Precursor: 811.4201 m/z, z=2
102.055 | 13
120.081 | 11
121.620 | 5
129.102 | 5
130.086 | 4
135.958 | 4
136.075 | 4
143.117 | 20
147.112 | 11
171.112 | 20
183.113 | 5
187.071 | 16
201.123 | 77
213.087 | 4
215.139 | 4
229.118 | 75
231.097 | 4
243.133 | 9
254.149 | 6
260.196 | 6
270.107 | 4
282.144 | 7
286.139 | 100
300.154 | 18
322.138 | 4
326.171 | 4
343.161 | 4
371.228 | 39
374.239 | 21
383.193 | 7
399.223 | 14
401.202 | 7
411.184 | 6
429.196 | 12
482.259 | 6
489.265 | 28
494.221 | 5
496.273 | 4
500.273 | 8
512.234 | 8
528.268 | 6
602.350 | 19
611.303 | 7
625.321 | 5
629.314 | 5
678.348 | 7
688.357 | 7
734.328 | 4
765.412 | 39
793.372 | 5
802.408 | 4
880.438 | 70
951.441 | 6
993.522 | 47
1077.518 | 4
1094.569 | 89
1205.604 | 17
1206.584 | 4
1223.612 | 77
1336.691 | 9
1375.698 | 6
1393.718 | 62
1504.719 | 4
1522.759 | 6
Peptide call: VEGLETLDYLDNLK (99%)
Calculated mass: 1620.8247 Da
Precursor mass error: +0.6 ppm
Intensity explained: 90%
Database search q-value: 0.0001
Order taken from the database: none
Peak annotations: {"147.11": "y1", "260.20": "y2", "374.24": "y3", "489.27": "y4", "602.35": "y5", "765.41": "y6", "880.44": "y7", "993.52": "y8", "1094.57": "y9", "1223.61": "y10", "1336.69": "y11", "1393.72": "y12", "1522.76": "y13", "229.12": "b2", "286.14": "b3", "399.22": "b4", "528.27": "b5", "629.31": "b6", "129.10": "y1-H2O", "130.09": "y1-NH3", "1205.60": "y10-H2O", "1206.58": "y10-NH3", "1375.70": "y12-H2O", "688.36": "y12-H2O 2+", "611.30": "b6-H2O", "201.12": "a2", "371.23": "a4", "500.27": "a5", "802.41": "parent-H2O 2+", "143.12": "int GL-CO", "171.11": "int GL", "187.07": "int EG", "213.09": "int ET-H2O", "215.14": "int TL", "231.10": "int ET", "243.13": "int LE", "282.14": "int EGL-H2O", "300.15": "int EGL", "343.16": "int LDN", "401.20": "int GLET", "429.20": "int EGLE", "102.06": "imm(E)", "136.08": "imm(Y)"}

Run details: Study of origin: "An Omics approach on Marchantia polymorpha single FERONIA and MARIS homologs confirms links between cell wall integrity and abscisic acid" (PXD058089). The material is from Marchantia polymorpha. Recorded for this sample: run type: fraction series; material: thallus with rhizoids; pooled conditions: Tak-1, Tak-2, Mpfer-1, Mpmri-1; extract: strong cation exchange fractionation; fraction: SCX fraction 5. Protease used: trypsin. The instrument in this experiment was Q Exactive Plus; ions were fragmented by HCD.